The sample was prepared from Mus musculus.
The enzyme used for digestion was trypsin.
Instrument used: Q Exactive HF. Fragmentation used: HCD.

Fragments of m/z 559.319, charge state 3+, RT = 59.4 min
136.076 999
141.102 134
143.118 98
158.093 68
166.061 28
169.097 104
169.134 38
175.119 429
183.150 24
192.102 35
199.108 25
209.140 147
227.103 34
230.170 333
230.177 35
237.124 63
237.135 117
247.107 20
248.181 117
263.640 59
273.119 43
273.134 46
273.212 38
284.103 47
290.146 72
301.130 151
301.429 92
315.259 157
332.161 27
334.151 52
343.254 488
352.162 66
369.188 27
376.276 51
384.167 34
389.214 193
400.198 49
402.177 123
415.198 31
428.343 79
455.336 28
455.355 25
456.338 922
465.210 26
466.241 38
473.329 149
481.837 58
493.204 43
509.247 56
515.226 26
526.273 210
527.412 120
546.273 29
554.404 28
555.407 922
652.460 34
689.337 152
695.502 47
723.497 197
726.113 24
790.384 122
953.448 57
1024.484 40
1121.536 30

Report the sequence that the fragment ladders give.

The 3+ precursor at m/z 559.319 corresponds to a neutral mass of 1674.935 Da.

Reading the y ions from the C-terminus, with water plus a proton (19.018) as the start:
y1 175.119: +156.101 = R
y2 290.146: +115.027 = D
y3 389.214: +99.068 = V
y4 526.273: +137.059 = H
y5 689.337: +163.064 = Y
y6 790.384: +101.047 = T
y7 953.448: +163.064 = Y
y8 1024.484: +71.036 = A
y9 1121.536: +97.052 = P
What is left from the last y ion to MH+: 554.41 = a stretch of undetermined residues

b series, read from the N-terminus, beginning at a proton (1.007):
b1 343.254: +342.247 = L/I with the terminal +229.16
b2 456.338: +113.084 = L/I
b3 555.407: +99.069 = V
b4 652.460: +97.053 = P
b5 723.497: +71.037 = A

The matching sequence is [TMT6plex]-LLVPAYTYHVDR, which has a calculated mass of 1674.930 Da. Note that the steps do not separate L from I.

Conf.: 0.99
Ions assigned: Y immonium at 136.076; b2 at 456.338; b3 at 555.407; b1 at 343.254; y1 at 175.119; whole tag at 230.170; y4 at 526.273; b5 at 723.497; y3 at 389.214; a1 at 315.259; y5 at 689.337; internal YH at 301.130; internal HV-CO at 209.140; internal PA-CO at 141.102; internal TYH at 402.177; y6 at 790.384; a3 at 527.412; internal HV at 237.135; internal PA at 169.097; a2 at 428.343; y2 at 290.146; y1-NH3 at 158.093; internal HVD at 352.162; y4^2 at 263.640; y7 at 953.448; y4-NH3 at 509.247; internal YHV at 400.198; a5 at 695.502; internal YH-CO at 273.134; y2-NH3 at 273.119; y8 at 1024.484; internal TYH-H2O at 384.167; b4 at 652.460; y9 at 1121.536; internal PAY at 332.161; internal YHVD at 515.226